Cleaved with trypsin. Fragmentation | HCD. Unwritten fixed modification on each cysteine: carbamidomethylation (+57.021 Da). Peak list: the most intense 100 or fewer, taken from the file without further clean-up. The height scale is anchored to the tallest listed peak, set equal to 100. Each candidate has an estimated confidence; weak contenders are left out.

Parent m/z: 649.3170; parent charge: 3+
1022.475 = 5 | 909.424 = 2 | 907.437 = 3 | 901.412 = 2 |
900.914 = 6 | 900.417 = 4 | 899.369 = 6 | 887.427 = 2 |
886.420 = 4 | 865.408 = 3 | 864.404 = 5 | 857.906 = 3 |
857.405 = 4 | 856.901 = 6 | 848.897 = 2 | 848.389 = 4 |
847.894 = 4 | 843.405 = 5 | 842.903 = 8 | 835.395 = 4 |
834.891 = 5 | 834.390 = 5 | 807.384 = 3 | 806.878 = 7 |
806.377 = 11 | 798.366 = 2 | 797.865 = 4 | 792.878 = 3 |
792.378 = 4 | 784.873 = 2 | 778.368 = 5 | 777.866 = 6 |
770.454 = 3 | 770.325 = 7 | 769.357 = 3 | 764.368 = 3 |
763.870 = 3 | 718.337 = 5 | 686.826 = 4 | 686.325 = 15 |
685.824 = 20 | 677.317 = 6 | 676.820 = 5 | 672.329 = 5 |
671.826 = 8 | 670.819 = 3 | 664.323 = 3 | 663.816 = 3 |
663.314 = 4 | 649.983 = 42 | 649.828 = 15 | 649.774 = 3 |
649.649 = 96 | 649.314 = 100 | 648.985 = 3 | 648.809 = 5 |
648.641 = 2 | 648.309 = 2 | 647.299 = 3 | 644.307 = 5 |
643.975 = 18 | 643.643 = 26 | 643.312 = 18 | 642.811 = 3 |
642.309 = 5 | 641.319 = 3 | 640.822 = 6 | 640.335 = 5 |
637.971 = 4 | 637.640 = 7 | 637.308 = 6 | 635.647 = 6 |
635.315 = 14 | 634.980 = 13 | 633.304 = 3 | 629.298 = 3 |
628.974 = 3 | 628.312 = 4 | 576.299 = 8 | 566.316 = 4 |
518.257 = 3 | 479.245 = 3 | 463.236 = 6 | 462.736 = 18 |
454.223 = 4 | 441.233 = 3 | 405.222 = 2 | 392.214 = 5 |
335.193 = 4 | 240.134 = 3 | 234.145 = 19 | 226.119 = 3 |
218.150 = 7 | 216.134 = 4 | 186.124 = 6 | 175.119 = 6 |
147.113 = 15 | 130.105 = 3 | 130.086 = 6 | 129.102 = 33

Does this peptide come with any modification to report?
Yes. On the peptide: carbamylation on the N-terminus.

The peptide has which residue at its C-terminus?
K, lysine.

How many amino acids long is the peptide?
19 residues long.

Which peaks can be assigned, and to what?
147.113 y1 +K, 234.145 y2 +S, 335.193 y3 +T, 392.214 y4 +G, 479.245 y5 +S, 576.299 y6 +P, 864.404 y10, 1022.475 y12 +AS, 405.222 b6++, 462.736 b7++ +D, 642.309 b12++, 685.824 b13++ +S, 777.866 b15++ +PS, 806.377 b16++ +G, 856.901 b17++ +T, 900.417 b18++ +S, 129.102 y1-H2O, 130.086 y1-NH3, 216.134 y2-H2O, 566.316 b4-NH3, 907.437 b7-NH3, 454.223 b7-NH3++, 633.304 b12-H2O++, 676.820 b13-H2O++, 677.317 b13-NH3++, 769.357 b15-NH3++, 797.865 b16-NH3++, 847.894 b17-H2O++, 643.312 p-H2O+++, 643.643 p-NH3+++, 649.314 p+++, 130.105 y1-H2O iso1, 463.236 b7++ iso1, 642.811 b12++ iso1, 643.975 p-NH3+++ iso1, 644.307 p-NH3+++ iso2, 649.649 p+++ iso1, 649.983 p+++ iso2, 686.325 b13++ iso1, 686.826 b13++ iso2, 778.368 b15++ iso1, 798.366 b16-NH3++ iso1, 806.878 b16++ iso1, 807.384 b16++ iso2, 848.389 b17-H2O++ iso1, 848.897 b17-H2O++ iso2, 857.405 b17++ iso1, 857.906 b17++ iso2, 865.408 y10 iso1, 900.914 b18++ iso1, 901.412 b18++ iso2

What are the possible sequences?
[Carbamyl]-RVQRPEDASGGSSPSGTSK
Confidence: high

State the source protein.
Ena/VASP-like protein (EVL, Q9UI08), residues 234 to 252.

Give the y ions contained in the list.
y1, y2, y3, y4, y5, y6, y10 and y12.

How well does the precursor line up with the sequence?
Theory gives m/z 649.3156; the error is then +2.2 ppm.